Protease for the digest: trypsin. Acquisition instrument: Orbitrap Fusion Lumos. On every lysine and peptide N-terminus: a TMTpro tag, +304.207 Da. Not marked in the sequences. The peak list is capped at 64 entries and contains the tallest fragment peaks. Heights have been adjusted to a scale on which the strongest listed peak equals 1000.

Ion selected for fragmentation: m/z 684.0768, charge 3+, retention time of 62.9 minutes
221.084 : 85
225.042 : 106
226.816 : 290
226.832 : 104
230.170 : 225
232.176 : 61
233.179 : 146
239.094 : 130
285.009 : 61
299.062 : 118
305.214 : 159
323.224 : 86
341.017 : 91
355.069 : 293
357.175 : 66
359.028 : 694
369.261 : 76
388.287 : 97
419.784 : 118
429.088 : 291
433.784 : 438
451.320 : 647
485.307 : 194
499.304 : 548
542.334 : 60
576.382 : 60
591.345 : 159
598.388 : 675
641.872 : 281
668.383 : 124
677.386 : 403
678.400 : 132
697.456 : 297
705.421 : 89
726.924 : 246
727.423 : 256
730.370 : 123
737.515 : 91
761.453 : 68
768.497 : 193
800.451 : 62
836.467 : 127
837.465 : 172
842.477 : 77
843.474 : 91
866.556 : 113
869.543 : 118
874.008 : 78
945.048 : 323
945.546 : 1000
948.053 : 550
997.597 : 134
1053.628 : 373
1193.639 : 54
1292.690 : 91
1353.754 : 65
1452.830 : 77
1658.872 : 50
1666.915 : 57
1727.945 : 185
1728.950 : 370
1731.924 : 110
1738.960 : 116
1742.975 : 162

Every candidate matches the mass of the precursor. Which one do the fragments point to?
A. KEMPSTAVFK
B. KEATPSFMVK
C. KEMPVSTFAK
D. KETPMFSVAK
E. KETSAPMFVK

Candidate A, KEMPSTAVFK. Per candidate, the matched b and y ions number 19 for A, 6 for B, 9 for C, 6 for D and 9 for E.

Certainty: almost certain
Interpreted peaks: {"451.320": "y1+", "598.388": "y2+", "697.456": "y3+", "768.497": "y4+", "869.543": "y5+", "1053.628": "y7+", "737.515": "b1+", "369.261": "b1++", "866.556": "b2+", "433.784": "b2++", "997.597": "b3+", "499.304": "b3++", "591.345": "b5++", "641.872": "b6++", "1353.754": "b7+", "677.386": "b7++", "1452.830": "b8+", "726.924": "b8++", "800.451": "b9++", "668.383": "b7-H2O++", "678.400": "p-NH3+++", "357.175": "int PSTA", "305.214": "tag ion", "727.423": "b8++ isotope"}